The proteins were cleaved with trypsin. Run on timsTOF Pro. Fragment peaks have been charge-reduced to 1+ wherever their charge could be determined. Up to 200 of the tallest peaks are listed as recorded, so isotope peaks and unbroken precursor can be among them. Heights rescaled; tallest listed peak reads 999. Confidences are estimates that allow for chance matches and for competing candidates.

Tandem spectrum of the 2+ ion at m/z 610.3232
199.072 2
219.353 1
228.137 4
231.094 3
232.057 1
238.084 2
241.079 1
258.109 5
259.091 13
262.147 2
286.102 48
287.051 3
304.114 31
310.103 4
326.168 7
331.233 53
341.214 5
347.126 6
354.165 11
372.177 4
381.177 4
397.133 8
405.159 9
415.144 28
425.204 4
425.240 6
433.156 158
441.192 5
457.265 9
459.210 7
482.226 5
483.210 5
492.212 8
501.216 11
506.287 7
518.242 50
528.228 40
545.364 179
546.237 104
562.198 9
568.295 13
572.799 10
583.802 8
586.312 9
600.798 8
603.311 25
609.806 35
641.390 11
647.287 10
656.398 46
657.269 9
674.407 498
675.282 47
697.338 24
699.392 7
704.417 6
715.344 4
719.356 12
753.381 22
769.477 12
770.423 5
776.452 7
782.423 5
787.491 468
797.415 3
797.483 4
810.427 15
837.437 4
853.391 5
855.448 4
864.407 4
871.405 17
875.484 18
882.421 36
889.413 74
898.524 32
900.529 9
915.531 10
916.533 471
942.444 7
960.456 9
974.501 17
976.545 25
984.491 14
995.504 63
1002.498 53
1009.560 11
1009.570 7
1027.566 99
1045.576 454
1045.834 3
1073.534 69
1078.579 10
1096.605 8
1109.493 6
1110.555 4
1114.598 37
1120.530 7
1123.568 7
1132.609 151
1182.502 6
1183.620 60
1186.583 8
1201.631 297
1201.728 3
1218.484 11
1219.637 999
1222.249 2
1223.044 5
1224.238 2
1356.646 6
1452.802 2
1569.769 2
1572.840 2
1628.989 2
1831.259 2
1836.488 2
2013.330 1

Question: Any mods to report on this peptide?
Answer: Yes, record hydroxyisobutyrylation on K7.

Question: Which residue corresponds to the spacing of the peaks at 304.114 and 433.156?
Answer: A gap of 129.042 fits glutamate (E), residue mass 129.043.

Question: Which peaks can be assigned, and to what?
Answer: 331.233 y3 +LAK | 545.364 y4 +K(+86.04) | 674.407 y5 +E | 787.491 y6 +I | 916.533 y7 +E | 1045.576 y8 +E | 1132.609 y9 +S | 304.114 b3 +SSE | 433.156 b4 +E | 546.237 b5 +I | 675.282 b6 +E | 889.413 b7 +K(+86.04) | 1002.498 b8 +L | 1073.534 b9 +A | 656.398 y5-H2O | 769.477 y6-H2O | 898.524 y7-H2O | 1027.566 y8-H2O | 1114.598 y9-H2O | 286.102 b3-H2O | 415.144 b4-H2O | 528.228 b5-H2O | 657.269 b6-H2O | 871.405 b7-H2O | 984.491 b8-H2O | 405.159 a4 | 518.242 a5 | 647.287 a6 | 974.501 a8 | 1219.637 precursor | 259.091 internal EE | 354.165 internal EEI-H2O | 372.177 internal EEI | 457.265 internal IEK(+86.04) | 459.210 internal SEEI | 501.216 internal EEIE

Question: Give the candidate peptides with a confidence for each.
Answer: SSEEIEK(+86.04)LAK (prob. 90%)

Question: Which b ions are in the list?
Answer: b3, b4, b5, b6, b7, b8 and b9.

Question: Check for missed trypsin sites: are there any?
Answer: Zero missed sites.